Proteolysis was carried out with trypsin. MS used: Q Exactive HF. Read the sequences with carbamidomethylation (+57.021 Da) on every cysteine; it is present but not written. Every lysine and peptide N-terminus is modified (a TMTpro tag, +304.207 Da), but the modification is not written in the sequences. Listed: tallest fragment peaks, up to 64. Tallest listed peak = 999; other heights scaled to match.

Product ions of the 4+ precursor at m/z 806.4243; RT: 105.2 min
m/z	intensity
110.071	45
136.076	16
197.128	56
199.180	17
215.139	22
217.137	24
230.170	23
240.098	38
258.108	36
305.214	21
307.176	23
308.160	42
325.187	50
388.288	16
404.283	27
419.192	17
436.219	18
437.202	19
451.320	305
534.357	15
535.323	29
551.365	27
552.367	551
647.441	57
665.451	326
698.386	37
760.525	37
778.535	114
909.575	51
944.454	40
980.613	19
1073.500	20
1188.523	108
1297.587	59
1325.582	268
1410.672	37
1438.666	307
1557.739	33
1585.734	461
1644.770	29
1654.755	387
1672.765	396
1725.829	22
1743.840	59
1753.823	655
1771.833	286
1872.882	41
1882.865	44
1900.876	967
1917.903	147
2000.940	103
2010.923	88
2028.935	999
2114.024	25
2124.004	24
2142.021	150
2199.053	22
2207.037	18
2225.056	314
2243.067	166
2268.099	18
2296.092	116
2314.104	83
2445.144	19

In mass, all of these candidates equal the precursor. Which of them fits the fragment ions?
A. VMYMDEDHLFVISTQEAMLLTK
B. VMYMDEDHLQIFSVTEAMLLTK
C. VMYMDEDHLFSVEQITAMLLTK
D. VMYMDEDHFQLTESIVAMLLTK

Result: C, VMYMDEDHLFSVEQITAMLLTK. In terms of matched b and y ions, the counts are 19 for A, 18 for B, 23 for C and 16 for D.

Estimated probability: 0.99
Identified fragments: 451.320: y1, 552.367: y2, 665.451: y3, 778.535: y4, 909.575: y5, 980.613: y6, 404.283: b1, 535.323: b2, 698.386: b3, 944.454: b5, 1073.500: b6, 1188.523: b7, 1325.582: b8, 1438.666: b9, 1585.734: b10, 1672.765: b11, 1771.833: b12, 1900.876: b13, 2028.935: b14, 2142.021: b15, 2243.067: b16, 2314.104: b17, 2445.144: b18, 534.357: y2-18, 647.441: y3-18, 760.525: y4-18, 1654.755: b11-18, 1753.823: b12-18, 1882.865: b13-18, 2010.923: b14-18, 2124.004: b15-18, 2225.056: b16-18, 2296.092: b17-18, 1297.587: a8, 1410.672: a9, 1557.739: a10, 1644.770: a11, 1743.840: a12, 1872.882: a13, 2000.940: a14, 2114.024: a15, 197.128: internal IT-18, 215.139: internal IT, 240.098: internal EQ-18, 258.108: internal EQ, 110.071: immonium H, 136.076: immonium Y, 305.214: intact tag